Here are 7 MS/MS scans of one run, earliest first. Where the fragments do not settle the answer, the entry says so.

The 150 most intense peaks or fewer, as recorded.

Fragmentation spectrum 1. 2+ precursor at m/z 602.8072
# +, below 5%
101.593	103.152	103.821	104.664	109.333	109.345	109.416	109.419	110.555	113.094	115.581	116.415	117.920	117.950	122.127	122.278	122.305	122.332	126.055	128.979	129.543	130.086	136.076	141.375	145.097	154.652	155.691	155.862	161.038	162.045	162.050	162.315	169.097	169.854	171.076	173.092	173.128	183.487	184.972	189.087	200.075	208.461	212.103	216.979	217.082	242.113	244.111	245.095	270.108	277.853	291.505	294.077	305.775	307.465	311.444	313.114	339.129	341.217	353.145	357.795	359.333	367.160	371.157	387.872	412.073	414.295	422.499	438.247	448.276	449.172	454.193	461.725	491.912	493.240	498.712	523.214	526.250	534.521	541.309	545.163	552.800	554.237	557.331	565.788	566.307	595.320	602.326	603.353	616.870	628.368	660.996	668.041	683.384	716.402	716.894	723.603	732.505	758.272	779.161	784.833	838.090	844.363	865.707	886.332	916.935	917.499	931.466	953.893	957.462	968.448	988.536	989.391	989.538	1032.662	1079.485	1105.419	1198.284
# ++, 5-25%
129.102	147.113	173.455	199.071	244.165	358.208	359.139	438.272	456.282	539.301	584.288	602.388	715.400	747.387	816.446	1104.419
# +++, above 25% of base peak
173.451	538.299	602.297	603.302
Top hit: ESATTSATPP[Oxidation]VK (40%); alternatively ESATTSATP[Oxidation]PVK (30%)
These differ only in where the modification sits.
Peak identities (first sequence):
| m/z | ion |
|---|---|
| 456.282 | y4 |
| 438.272 | y4-18 |
| 129.102 | y1-18 |
| 715.400 | y7 |
| 147.113 | y1 |
| 358.208 | y7^2 |
| 816.446 | y8 |
| 199.071 | b2-18 |
| 371.157 | b4-18 |
| 917.499 | y9 |
| 716.402 | y7 M+1 |
| 189.087 | a2 |
| 557.331 | y5 |
| 270.108 | b3-18 |
| 989.538 | y10 M+1 |
| 628.368 | y6 |
| 341.217 | y3-18 |
| 217.082 | b2 |
| 988.536 | y10 |
| 130.086 | y1-17 |

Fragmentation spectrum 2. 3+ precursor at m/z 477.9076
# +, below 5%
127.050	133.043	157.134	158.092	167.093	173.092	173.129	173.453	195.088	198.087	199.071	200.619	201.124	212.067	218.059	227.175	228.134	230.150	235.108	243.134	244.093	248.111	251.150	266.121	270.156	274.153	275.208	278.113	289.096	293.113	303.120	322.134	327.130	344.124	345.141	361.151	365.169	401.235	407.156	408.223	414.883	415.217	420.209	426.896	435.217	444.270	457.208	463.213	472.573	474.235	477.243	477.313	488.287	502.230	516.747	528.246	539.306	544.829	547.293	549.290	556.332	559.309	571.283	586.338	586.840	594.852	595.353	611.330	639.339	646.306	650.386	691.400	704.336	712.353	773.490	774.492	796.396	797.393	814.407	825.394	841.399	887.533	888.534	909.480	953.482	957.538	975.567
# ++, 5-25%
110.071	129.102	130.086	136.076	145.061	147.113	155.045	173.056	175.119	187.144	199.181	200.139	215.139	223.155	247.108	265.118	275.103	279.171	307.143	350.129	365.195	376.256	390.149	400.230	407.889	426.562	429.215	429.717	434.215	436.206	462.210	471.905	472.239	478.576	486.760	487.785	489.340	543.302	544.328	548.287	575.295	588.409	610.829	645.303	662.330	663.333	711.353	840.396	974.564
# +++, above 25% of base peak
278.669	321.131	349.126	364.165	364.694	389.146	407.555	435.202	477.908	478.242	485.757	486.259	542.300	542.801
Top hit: GN[Ammonia-loss]GHIIEGDRPQR (75%)
Peak identities:
| m/z | ion |
|---|---|
| 542.300 | y9^2 |
| 485.757 | y8^2 |
| 477.908 | parent^3 |
| 478.242 | parent^3 M+1 |
| 349.126 | b4 |
| 542.801 | y9^2 M+1 |
| 321.131 | a4 |
| 486.259 | y8^2 M+1 |
| 364.694 | y6^2 |
| 278.669 | y4^2 |
| 407.555 | y10^3 |
| 434.215 | a5 |
| 173.056 | internal GD |
| 429.215 | y7^2 |
| 462.210 | b5 |
| 478.576 | parent^3 M+2 |
| 400.230 | y3 |
| 175.119 | y1 |
| 110.071 | Imm-H |
| 407.889 | y10^3 M+1 |
| 543.302 | y9^2 M+2 |
| 215.139 | internal IE-28 |
| 840.396 | y7-17 |
| 155.045 | b2 |
| 365.195 | y6^2 M+1 |
| 610.829 | y10^2 |
| 471.905 | parent-18^3 |
| 199.181 | internal II-28 |
| 711.353 | y6-17 |
| 575.295 | b6 |
| 486.760 | y8^2 M+2 |
| 350.129 | b4 M+1 |
| 429.717 | y7^2 M+1 |
| 472.239 | parent-18^3 M+1 |
| 145.061 | internal GD-28 |
| 279.171 | y4^2 M+1 |
| 223.155 | internal HI-28 |
| 426.562 | y11^3 |
| 322.134 | a4 M+1 |
| 195.088 | internal GH |
| 243.134 | internal IE |
| 611.330 | y10^2 M+1 |
| 167.093 | internal GH-28 |
| 426.896 | y11^3 M+1 |
| 251.150 | internal HI |
| 463.213 | b5 M+1 |
| 704.336 | b7 |
| 841.399 | y7-17 M+1 |
| 435.217 | a5 M+1 |
| 408.223 | y10^3 M+2 |
| 127.050 | a2 |
| 227.175 | internal II |
| 639.339 | y11^2 |
| 556.332 | y4 |
| 200.619 | y3^2 |
| 270.156 | y4-17^2 |
| 953.482 | y8-17 |
| 401.235 | y3 M+1 |
| 516.747 | b10^2 |
| 539.306 | y4-17 |
| 420.209 | y7-18^2 |
| 158.092 | y1-17 |
| 212.067 | b3 |
| 472.573 | parent-18^3 M+2 |
| 712.353 | y6-17 M+1 |

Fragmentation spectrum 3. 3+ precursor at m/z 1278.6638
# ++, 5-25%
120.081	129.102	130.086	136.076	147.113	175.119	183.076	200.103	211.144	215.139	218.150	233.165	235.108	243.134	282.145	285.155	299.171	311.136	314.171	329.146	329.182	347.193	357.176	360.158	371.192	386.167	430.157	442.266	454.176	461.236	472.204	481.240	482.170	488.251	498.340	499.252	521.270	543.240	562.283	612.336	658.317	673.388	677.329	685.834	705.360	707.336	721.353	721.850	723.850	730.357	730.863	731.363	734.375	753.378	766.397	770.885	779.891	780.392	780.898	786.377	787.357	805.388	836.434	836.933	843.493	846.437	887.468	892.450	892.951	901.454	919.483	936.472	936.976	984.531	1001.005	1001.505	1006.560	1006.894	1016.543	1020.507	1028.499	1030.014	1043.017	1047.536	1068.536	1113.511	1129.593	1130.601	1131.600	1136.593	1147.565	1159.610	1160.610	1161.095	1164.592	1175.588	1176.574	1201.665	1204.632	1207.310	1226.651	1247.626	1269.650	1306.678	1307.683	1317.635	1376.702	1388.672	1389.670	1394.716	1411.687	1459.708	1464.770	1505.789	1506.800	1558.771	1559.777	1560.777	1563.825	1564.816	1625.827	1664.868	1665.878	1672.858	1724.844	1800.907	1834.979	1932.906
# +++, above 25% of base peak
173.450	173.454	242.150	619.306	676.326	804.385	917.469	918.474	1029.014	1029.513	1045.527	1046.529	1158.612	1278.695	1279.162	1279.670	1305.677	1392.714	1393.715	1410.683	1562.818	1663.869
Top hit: IQDDAPIKENTYAVIEAQGITGLSFIQLQGGTNEAK as its M+1 isotope (99%)
Theoretical neutral mass: 3831.9531 Da; Explained intensity: 66%; Protein: Phospholipid ABC transporter, periplasmic substrate-binding protein MlaD (SMUL_0157, A0AA86AJ12); Location: 86-121; Protein's organism: Sulfurospirillum multivorans
Peak identities:
| m/z | ion |
|---|---|
| 676.326 | y7 |
| 917.469 | y9 |
| 1045.527 | y10 |
| 1158.612 | y11 |
| 804.385 | y8 |
| 1392.714 | y13 |
| 1029.513 | b19^2 M+1 |
| 1393.715 | y13 M+1 |
| 1029.014 | b19^2 |
| 1305.677 | y12 |
| 242.150 | b2 |
| 1663.869 | y16 |
| 918.474 | y9 M+1 |
| 1046.529 | y10 M+1 |
| 619.306 | y6 |
| 1562.818 | y15 |
| 1030.014 | b19^2 M+2 |
| 1159.610 | y33^3 |
| 1129.593 | y22-17^2 |
| 730.357 | b13^2 |
| 787.357 | y8-17 |
| 129.102 | y1-18 |
| 780.392 | b14^2 M+1 |
| 147.113 | y1 |
| 779.891 | b14^2 |
| 1505.789 | y14 |
| 1306.678 | y12 M+1 |
| 543.240 | b5 |
| 1563.825 | y15 M+1 |
| 677.329 | y7 M+1 |
| 1028.499 | y10-17 |
| 1664.868 | y16 M+1 |
| 218.150 | y2 |
| 1558.771 | b14 |
| 136.076 | Imm-Y |
| 430.157 | internal QDDA |
| 805.388 | y8 M+1 |
| 1559.777 | b14 M+1 |
| 562.283 | y5 |
| 472.204 | b4 |
| 730.863 | b13^2 M+1 |
| 936.976 | b17^2 M+1 |
| 243.134 | internal IE |
| 919.483 | y9 M+2 |
| 1047.536 | y10 M+2 |
| 1506.800 | y14 M+1 |
| 329.182 | a3 |
| 721.353 | b13-18^2 |
| 461.236 | y4 |
| 753.378 | b7 |
| 1389.670 | b12 M+1 |
| 936.472 | b17^2 |
| 892.951 | b16-17^2 M+1 |
| 215.139 | internal IT |
| 770.885 | b14-18^2 |
| 1394.716 | y13 M+2 |
| 786.377 | y8-18 |
| 386.167 | internal EAQG |
| 329.146 | internal EAQ |
| 836.434 | b15^2 |
| 1560.777 | b14 M+2 |
| 1665.878 | y16 M+2 |
| 1564.816 | y15 M+2 |
| 130.086 | y1-17 |
| 311.136 | internal EAQ-18 |
| 892.450 | b16-17^2 |
| 314.171 | internal IEA |
| 780.898 | b14^2 M+2 |
| 836.933 | b15^2 M+1 |
| 1800.907 | b16 |
| 721.850 | b13-18^2 M+1 |
| 347.193 | y3 |
| 299.171 | internal QGI |
| 658.317 | y7-18 |
| 1020.507 | b19-17^2 |
| 731.363 | b13^2 M+2 |
| 211.144 | internal PI |
| 357.176 | b3 |
| 120.081 | Imm-F |
| 1164.592 | b22^2 |
| 1388.672 | b12 |
| 200.103 | internal AQ |
| 235.108 | internal YA |
| 1459.708 | b13 |
| 685.834 | b12-18^2 |
| 1307.683 | y12 M+2 |

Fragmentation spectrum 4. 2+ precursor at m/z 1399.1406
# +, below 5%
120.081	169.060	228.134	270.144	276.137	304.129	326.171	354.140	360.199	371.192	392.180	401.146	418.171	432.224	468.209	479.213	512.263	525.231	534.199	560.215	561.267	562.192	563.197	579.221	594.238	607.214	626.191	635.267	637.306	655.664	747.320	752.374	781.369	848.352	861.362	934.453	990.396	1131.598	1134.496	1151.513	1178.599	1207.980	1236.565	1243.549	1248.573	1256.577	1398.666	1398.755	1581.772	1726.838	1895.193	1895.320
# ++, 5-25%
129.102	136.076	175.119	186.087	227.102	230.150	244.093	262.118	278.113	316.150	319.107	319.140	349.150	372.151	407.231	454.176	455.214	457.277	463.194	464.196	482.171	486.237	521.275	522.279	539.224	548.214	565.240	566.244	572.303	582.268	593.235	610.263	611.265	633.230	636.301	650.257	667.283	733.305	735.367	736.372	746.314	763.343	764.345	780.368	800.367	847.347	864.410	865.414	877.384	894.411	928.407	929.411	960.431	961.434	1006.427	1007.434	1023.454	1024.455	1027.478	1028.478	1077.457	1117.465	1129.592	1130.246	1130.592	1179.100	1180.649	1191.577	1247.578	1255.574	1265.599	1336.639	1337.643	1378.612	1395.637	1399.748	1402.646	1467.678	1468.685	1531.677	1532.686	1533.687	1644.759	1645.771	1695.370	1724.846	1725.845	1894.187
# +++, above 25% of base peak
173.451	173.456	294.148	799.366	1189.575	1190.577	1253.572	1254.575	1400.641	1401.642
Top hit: ANYNFGLNEQLMFPEVEYDNIM[Oxidation]K as its M+2 isotope (99%)
Theoretical neutral mass: 2794.2619 Da; Explained intensity: 63%; Protein: Large ribosomal subunit protein uL5 (rplE, A0AA86AQP0); Location: 126-148; Protein's organism: Sulfurospirillum multivorans
Peak identities:
| m/z | ion |
|---|---|
| 1253.572 | y10 |
| 1254.575 | y10 M+1 |
| 1189.575 | y10-64 |
| 1190.577 | y10-64 M+1 |
| 294.148 | y2 |
| 799.366 | y6 |
| 610.263 | b5 |
| 521.275 | y4 |
| 928.407 | y7 |
| 763.343 | b7-17 |
| 278.113 | internal NY |
| 1255.574 | y10 M+2 |
| 1531.677 | y12 |
| 1532.686 | y12 M+1 |
| 636.301 | y5 |
| 1336.639 | y11-64 |
| 929.411 | y7 M+1 |
| 1023.454 | b9 |
| 650.257 | b6-17 |
| 1006.427 | b9-17 |
| 800.367 | y6 M+1 |
| 136.076 | Imm-Y |
| 186.087 | b2 |
| 864.410 | y7-64 |
| 1337.643 | y11-64 M+1 |
| 667.283 | b6 |
| 1191.577 | y10-64 M+2 |
| 764.345 | b7-17 M+1 |
| 1468.685 | y12-64 M+1 |
| 1027.478 | y8 |
| 1645.771 | y13 M+1 |
| 780.368 | b7 |
| 407.231 | y3 |
| 262.118 | internal NF |
| 593.235 | b5-17 |
| 611.265 | b5 M+1 |
| 572.303 | y5-64 |
| 463.194 | b4 |
| 129.102 | y1-18 |
| 1028.478 | y8 M+1 |
| 735.367 | y6-64 |
| 230.150 | y2-64 |
| 1395.637 | b12 |
| 1007.434 | b9-17 M+1 |
| 1533.687 | y12 M+2 |
| 733.305 | internal PEVEYD |
| 877.384 | b8-17 |
| 455.214 | internal PEVE |
| 372.151 | internal NEQ |
| 319.140 | internal NFG |
| 522.279 | y4 M+1 |
| 457.277 | y4-64 |
| 1247.578 | b11-17 |
| 1467.678 | y12-64 |
| 1024.455 | b9 M+1 |
| 582.268 | a5 |
| 865.414 | y7-64 M+1 |
| 894.411 | b8 |
| 736.372 | y6-64 M+1 |
| 349.150 | b3 |
| 1644.759 | y13 |
| 244.093 | internal NE |
| 227.102 | internal PE |
| 539.224 | internal NYNF |
| 464.196 | b4 M+1 |
| 1378.612 | b12-17 |
| 371.192 | internal EQL |
| 594.238 | b5-17 M+1 |
| 752.374 | a7 |
| 1248.573 | b11-17 M+1 |
| 1151.513 | b10 |
| 228.134 | internal LN |
| 781.369 | b7 M+1 |
| 120.081 | Imm-F |
| 1256.577 | y10 M+3 |
| 354.140 | internal NEQ-18 |
| 169.060 | b2-17 |
| 637.306 | y5 M+1 |
| 432.224 | internal NFGL |
| 276.137 | y2-18 |
| 392.180 | internal VEY |
| 326.171 | internal PEV |

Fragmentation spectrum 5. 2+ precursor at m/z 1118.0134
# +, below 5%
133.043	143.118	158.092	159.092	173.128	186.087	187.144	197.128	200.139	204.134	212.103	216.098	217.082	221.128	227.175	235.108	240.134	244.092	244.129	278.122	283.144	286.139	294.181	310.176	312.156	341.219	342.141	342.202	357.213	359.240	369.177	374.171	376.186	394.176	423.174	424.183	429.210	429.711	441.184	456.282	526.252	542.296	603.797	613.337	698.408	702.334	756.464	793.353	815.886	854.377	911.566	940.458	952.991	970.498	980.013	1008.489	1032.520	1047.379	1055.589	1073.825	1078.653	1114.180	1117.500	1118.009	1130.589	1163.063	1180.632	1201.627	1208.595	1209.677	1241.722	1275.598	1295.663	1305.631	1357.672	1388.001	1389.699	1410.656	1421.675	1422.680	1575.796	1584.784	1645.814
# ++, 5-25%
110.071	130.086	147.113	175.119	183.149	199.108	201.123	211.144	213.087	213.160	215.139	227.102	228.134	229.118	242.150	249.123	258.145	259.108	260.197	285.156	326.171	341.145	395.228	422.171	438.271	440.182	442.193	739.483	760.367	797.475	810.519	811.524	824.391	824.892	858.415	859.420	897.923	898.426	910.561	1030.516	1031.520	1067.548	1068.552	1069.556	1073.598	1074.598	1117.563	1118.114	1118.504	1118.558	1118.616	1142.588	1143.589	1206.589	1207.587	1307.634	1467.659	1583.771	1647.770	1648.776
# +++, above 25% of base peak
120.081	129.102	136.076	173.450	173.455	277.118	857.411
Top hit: EFYFPENTPTTFM[Oxidation]AFTFK as its M+1 isotope (99%)
Theoretical neutral mass: 2233.0078 Da; Explained intensity: 37%; Protein: branched-chain-amino-acid transaminase (dat, A0AA86DXV7); Location: 101-118; Protein's organism: Sulfurospirillum multivorans
Peak identities:
| m/z | ion |
|---|---|
| 136.076 | Imm-Y |
| 277.118 | b2 |
| 129.102 | y1-18 |
| 120.081 | Imm-F |
| 1206.589 | y10 |
| 440.182 | b3 |
| 1207.587 | y10 M+1 |
| 824.892 | y14^2 M+1 |
| 249.123 | a2 |
| 442.193 | internal PENT |
| 1142.588 | y10-64 |
| 1647.770 | y14 |
| 1648.776 | y14 M+1 |
| 147.113 | y1 |
| 341.145 | internal PEN |
| 422.171 | b3-18 |
| 395.228 | y3 |
| 1583.771 | y14-64 |
| 898.426 | y15^2 M+1 |
| 1143.589 | y10-64 M+1 |
| 897.923 | y15^2 |
| 130.086 | y1-17 |
| 1307.634 | y11 |
| 760.367 | y6 |
| 259.108 | b2-18 |
| 824.391 | y14^2 |
| 613.337 | y5 |
| 1008.489 | y8 |
| 542.296 | y4 |
| 1421.675 | y12 |
| 1584.784 | y14-64 M+1 |
| 1422.680 | y12 M+1 |
| 278.122 | b2 M+1 |
| 1208.595 | y10 M+2 |
| 702.334 | y12-18^2 |
| 603.797 | y10^2 |
| 441.184 | b3 M+1 |
| 423.174 | b3-18 M+1 |
| 374.171 | internal FPE |
| 294.181 | y2 |
| 1357.672 | y12-64 |

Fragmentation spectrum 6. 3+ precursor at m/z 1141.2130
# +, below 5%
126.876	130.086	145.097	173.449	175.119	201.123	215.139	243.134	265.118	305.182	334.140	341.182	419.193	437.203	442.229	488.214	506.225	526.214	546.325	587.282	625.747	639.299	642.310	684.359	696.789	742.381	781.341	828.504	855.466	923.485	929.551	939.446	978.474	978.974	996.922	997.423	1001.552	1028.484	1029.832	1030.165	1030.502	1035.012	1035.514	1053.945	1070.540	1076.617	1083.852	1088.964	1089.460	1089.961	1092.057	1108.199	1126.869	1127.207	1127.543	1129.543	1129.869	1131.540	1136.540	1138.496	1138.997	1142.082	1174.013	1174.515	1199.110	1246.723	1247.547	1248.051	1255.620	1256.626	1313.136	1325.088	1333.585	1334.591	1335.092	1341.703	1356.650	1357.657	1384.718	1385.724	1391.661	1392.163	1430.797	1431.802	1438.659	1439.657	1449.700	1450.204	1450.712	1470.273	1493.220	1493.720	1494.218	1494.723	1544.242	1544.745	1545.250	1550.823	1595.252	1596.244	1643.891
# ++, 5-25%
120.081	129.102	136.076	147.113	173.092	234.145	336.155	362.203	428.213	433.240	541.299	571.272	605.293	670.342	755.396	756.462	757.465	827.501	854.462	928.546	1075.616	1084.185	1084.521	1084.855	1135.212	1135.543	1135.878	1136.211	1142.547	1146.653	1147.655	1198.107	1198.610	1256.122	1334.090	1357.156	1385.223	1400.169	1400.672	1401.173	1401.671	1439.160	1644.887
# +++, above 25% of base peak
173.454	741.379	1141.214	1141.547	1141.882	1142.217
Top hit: unassigned

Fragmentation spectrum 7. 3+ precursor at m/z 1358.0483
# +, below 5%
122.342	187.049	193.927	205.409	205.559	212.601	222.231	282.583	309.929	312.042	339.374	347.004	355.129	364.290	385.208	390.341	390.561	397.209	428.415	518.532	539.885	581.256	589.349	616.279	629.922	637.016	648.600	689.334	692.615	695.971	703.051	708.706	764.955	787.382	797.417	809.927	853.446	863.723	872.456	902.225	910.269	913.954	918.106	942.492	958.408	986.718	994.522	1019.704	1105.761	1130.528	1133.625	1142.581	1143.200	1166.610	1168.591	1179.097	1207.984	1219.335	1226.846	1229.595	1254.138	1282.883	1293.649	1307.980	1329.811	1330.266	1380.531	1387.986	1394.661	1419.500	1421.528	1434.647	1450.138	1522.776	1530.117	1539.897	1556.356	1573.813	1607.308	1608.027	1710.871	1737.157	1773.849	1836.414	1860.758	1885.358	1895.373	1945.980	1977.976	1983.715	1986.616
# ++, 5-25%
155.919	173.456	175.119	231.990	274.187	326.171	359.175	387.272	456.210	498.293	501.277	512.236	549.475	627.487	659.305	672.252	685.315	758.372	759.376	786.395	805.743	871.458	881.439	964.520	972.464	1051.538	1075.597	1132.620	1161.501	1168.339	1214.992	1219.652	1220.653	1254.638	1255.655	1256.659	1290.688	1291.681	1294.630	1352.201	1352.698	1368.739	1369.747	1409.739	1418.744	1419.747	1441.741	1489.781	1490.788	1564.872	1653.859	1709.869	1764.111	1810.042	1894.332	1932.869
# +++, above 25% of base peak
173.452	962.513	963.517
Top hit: LAELAPVEADFVIPVPDSGVSAALGYAQASGIPFEMAIVR as its M+1 isotope (90%)
Theoretical neutral mass: 4070.1075 Da; Explained intensity: 39%; Protein: Amidophosphoribosyltransferase (purF, A0AA86E199); Location: 268-307; Protein's organism: Sulfurospirillum multivorans
Peak identities:
| m/z | ion |
|---|---|
| 962.513 | y8 |
| 963.517 | y8 M+1 |
| 1219.652 | y11 |
| 1255.655 | b12 |
| 1290.688 | y12 |
| 1368.739 | b13 |
| 1132.620 | y10 |
| 1254.638 | y25^2 M+1 |
| 175.119 | y1 |
| 1220.653 | y11 M+1 |
| 1352.698 | y27^2 M+1 |
| 964.520 | y8 M+2 |
| 1489.781 | y14 |
| 498.293 | b5 |
| 274.187 | y2 |
| 1075.597 | y9 |
| 512.236 | internal PVEAD |
| 387.272 | y3 |
| 1490.788 | y14 M+1 |
| 326.171 | internal PVE |
| 1709.869 | y16 |
| 1352.201 | y27^2 |
| 1291.681 | y12 M+1 |
| 1256.659 | b12 M+1 |
| 1418.744 | y13 |
| 1369.747 | b13 M+1 |
| 456.210 | internal PDSGV |
| 1419.747 | y13 M+1 |
| 659.305 | internal PVEADF |
| 1564.872 | b15 |
| 1133.625 | y10 M+1 |
| 689.334 | internal PFEMAI |
| 589.349 | y5 |
| 1710.871 | y16 M+1 |
| 1254.138 | y25^2 |
| 385.208 | internal AELA |
| 397.209 | internal APVE |

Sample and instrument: Species in the dataset: Sulfurospirillum multivorans and Sulfurospirillum cavolei NBRC 109482. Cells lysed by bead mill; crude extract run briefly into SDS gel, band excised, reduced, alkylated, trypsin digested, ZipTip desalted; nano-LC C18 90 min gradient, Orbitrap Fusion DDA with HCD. Conditions of this sample: material: cells; extract: crude extract, short SDS gel cleanup. Enzymatic digestion was performed using trypsin. Setup: Orbitrap Fusion, HCD.